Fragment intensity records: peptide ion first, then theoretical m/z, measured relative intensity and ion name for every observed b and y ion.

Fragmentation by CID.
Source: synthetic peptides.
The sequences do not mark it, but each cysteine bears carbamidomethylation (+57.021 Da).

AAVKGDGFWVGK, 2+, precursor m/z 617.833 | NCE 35
204.134, 11 y2
242.150, 4 b3
271.650, 1 b6(2+)
300.161, 1 b7(2+)
303.203, 8 y3
347.190, 1 y6(2+)
370.245, 2 b4
427.266, 3 b5
433.214, 1 y8(2+)
466.735, 2 b9(2+)
489.282, 11 y4
497.261, 40 y9(2+)
516.269, 1 b10(2+)
542.293, 13 b6
544.780, 1 b11(2+)
546.795, 43 y10(2+)
582.314, 7 y11(2+)
599.315, 3 b7
636.350, 1 y5
693.372, 24 y6
746.383, 7 b8
808.399, 10 y7
865.420, 100 y8
932.462, 12 b9
993.515, 21 y9
1031.531, 22 b10
1088.552, 6 b11
1092.584, 4 y10
1163.621, 1 y11

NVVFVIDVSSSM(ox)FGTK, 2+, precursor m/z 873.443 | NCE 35
248.160, 1 y2
305.182, 6 y3
313.187, 11 b3
452.250, 15 y4
460.255, 8 b4
559.324, 22 b5
594.284, 1 y11(2+)
599.286, 16 y5
672.408, 23 b6
686.318, 38 y6
717.353, 5 y13(2+)
766.887, 10 y14(2+)
773.350, 100 y7
787.435, 22 b7
860.382, 82 y8
886.503, 30 b8
959.450, 20 y9
973.535, 53 b9
1060.567, 4 b10
1074.477, 52 y10
1147.599, 4 b11
1187.561, 46 y11
1286.630, 17 y12
1294.635, 9 b12
1433.698, 23 y13
1441.703, 12 b13
1498.725, 5 b14
1532.766, 5 y14
1599.772, 13 b15

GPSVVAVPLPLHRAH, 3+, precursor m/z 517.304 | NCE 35
155.081, 2 b2
156.077, 1 y1
192.111, 1 y3(2+)
227.114, 1 y2
242.114, 3 b3
260.641, 1 y4(2+)
317.183, 1 y5(2+)
341.182, 10 b4
365.709, 12 y6(2+)
383.215, 2 y3
422.251, 15 y7(2+)
440.250, 11 b5
470.777, 33 y8(2+)
511.287, 1 b6
520.274, 3 y4
520.312, 3 y9(2+)
555.830, 67 y10(2+)
584.348, 1 b12(2+)
605.364, 100 y11(2+)
610.356, 6 b7
633.358, 1 y5
654.899, 17 y12(2+)
662.398, 2 b13(2+)
697.917, 2 b14(2+)
698.415, 24 y13(2+)
707.409, 1 b8
730.411, 8 y6
820.493, 1 b9
843.495, 1 y7
940.548, 3 y8
1030.630, 1 b11
1039.616, 1 y9
1110.653, 1 y10
1167.688, 1 b12

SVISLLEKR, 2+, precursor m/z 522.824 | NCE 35
175.119, 7 y1
187.108, 11 b2
273.174, 1 y4(2+)
300.192, 5 b3
303.214, 48 y2
329.716, 3 y5(2+)
373.232, 12 y6(2+)
387.224, 5 b4
429.774, 100 y7(2+)
432.257, 16 y3
435.768, 1 b8(2+)
479.308, 5 y8(2+)
500.308, 4 b5
545.341, 34 y4
613.392, 4 b6
658.425, 19 y5
742.435, 9 b7
745.457, 65 y6
858.541, 39 y7
870.529, 1 b8
957.609, 1 y8

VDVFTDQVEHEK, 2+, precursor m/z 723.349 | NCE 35
215.103, 3 b2
276.155, 6 y2
314.171, 15 b3
385.196, 2 y6(2+)
413.214, 22 y3
442.709, 2 y7(2+)
461.239, 5 b4
493.233, 8 y8(2+)
542.257, 27 y4
562.287, 4 b5
566.767, 35 y9(2+)
616.301, 100 y10(2+)
641.325, 18 y5
650.296, 2 b11(2+)
673.815, 21 y11(2+)
677.314, 13 b6
769.384, 25 y6
805.373, 8 b7
884.411, 43 y7
904.441, 9 b8
985.458, 77 y8
1033.484, 17 b9
1132.527, 44 y9
1170.543, 11 b10
1231.595, 5 y10
1299.585, 12 b11
1346.622, 1 y11

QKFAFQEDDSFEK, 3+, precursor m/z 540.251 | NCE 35
212.116, 1 y3(2+)
238.137, 1 b4(2+)
255.632, 1 y4(2+)
257.161, 2 b2
276.155, 14 y2
313.145, 7 y5(2+)
375.700, 15 b6(2+)
404.229, 34 b3
423.224, 21 y3
435.180, 8 y7(2+)
440.222, 22 b7(2+)
475.266, 15 b4
497.735, 35 b8(2+)
499.209, 37 y8(2+)
510.256, 55 y4
555.249, 11 b9(2+)
572.743, 20 y9(2+)
598.765, 5 b10(2+)
608.262, 48 y10(2+)
622.335, 34 b5
625.283, 31 y5
681.796, 32 y11(2+)
736.820, 40 b12(2+)
740.310, 85 y6
745.844, 9 y12(2+)
750.393, 4 b6
869.352, 100 y7
879.436, 35 b7
994.463, 2 b8
997.411, 5 y8
1144.479, 1 y9
1343.590, 1 b11

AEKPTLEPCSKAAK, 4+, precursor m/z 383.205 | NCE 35
145.097, 1 y3(2+)
147.113, 9 y1
165.095, 1 b3(2+)
201.087, 83 b2
209.145, 4 y4(2+)
218.150, 3 y2
222.120, 5 y6(3+)
252.661, 16 y5(2+)
264.145, 14 b5(2+)
289.187, 21 y3
320.687, 24 b6(2+)
329.182, 5 b3
332.676, 11 y6(2+)
335.180, 15 y9(3+)
401.213, 4 y11(3+)
414.545, 5 b11(3+)
426.235, 2 b4
433.735, 2 b8(2+)
438.224, 100 b12(3+)
445.724, 67 y8(2+)
502.266, 33 y9(2+)
504.314, 27 y5
513.750, 3 b9(2+)
527.282, 39 b5
552.790, 8 y10(2+)
601.316, 60 y11(2+)
621.313, 2 b11(2+)
640.366, 41 b6
656.832, 7 b12(2+)
664.345, 14 y6
665.363, 6 y12(2+)
692.350, 1 b13(2+)
761.397, 8 y7
769.409, 7 b7
890.440, 1 y8
1003.524, 1 y9
1026.492, 1 b9

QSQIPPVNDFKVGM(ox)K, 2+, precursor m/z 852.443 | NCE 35
294.148, 3 y2
344.156, 11 b3
351.170, 4 y3
450.238, 3 y4
457.241, 16 b4
527.273, 1 y9(2+)
554.293, 2 b5
578.333, 2 y5
624.326, 70 y11(2+)
651.346, 2 b6
677.362, 1 b12(2+)
680.868, 4 y12(2+)
725.401, 14 y6
744.898, 5 y13(2+)
750.414, 8 b7
779.390, 9 b14(2+)
788.414, 20 y14(2+)
840.428, 2 y7
864.457, 2 b8
954.471, 5 y8
979.484, 5 b9
1053.540, 4 y9
1126.553, 2 b10
1150.593, 8 y10
1247.645, 100 y11
1254.648, 1 b11
1353.716, 1 b12
1360.729, 5 y12
1410.738, 1 b13
1488.788, 1 y13
1557.773, 7 b14
1575.820, 1 y14

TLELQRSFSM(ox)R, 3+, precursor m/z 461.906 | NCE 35
175.119, 1 y1
205.097, 1 y3(2+)
215.139, 8 b2
322.147, 1 y5(2+)
322.154, 1 y2
344.182, 2 b3
371.216, 1 b6(2+)
400.198, 2 y6(2+)
409.186, 2 y3
414.732, 1 b7(2+)
464.227, 1 y7(2+)
488.267, 1 b8(2+)
520.769, 11 y8(2+)
531.783, 1 b9(2+)
556.255, 1 y4
585.290, 100 y9(2+)
585.324, 100 b5
605.300, 1 b10(2+)
641.832, 2 y10(2+)
643.287, 1 y5
741.425, 1 b6
828.457, 1 b7

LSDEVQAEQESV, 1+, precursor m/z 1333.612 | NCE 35
445.193, 1 b4
462.219, 1 y4
544.261, 3 b5
591.262, 1 y5
662.299, 4 y6
672.320, 12 b6
743.357, 18 b7
790.358, 19 y7
872.400, 41 b8
889.426, 7 y8
1000.458, 38 b9
1018.469, 6 y9
1129.501, 100 b10
1133.496, 2 y10
1216.533, 52 b11
1220.528, 1 y11